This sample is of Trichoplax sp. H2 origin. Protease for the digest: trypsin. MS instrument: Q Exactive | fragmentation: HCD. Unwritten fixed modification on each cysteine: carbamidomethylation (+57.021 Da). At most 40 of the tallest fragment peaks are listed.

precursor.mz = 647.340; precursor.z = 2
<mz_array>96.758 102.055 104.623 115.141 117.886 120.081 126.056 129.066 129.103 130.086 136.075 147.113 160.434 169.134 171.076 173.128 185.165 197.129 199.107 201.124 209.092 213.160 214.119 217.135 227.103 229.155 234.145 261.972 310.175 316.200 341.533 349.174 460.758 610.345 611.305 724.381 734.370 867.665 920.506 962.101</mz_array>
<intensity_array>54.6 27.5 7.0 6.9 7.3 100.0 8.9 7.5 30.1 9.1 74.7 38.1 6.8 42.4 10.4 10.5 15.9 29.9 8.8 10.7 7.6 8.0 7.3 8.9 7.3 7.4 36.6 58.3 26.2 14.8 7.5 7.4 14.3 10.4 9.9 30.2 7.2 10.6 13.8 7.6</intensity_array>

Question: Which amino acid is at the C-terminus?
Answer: Lysine, i.e. K.

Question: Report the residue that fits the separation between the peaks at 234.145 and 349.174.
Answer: Subtraction gives 115.029, which matches the residue mass of aspartate (D) (115.027).

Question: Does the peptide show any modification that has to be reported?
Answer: None.

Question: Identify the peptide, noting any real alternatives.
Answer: EPFPVIYVDSK
Estimated confidence: near certain

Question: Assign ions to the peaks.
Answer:
| m/z | ion |
|---|---|
| 147.113 | y1 +K |
| 234.145 | y2 +S |
| 349.174 | y3 +D |
| 611.305 | y5 +YV |
| 724.381 | y6 +I |
| 920.506 | y8 +PV |
| 460.758 | y8^2+ |
| 227.103 | b2 +EP |
| 129.103 | y1-H2O |
| 130.086 | y1-NH3 |
| 209.092 | b2-H2O |
| 102.055 | a1 |
| 199.107 | a2 |
| 169.134 | PV-CO internal |
| 185.165 | VI-CO internal |
| 197.129 | PV internal |
| 213.160 | VI internal |
| 120.081 | imm F |
| 136.075 | imm Y |

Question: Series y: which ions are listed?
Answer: y1, y2, y3, y5, y6 and y8.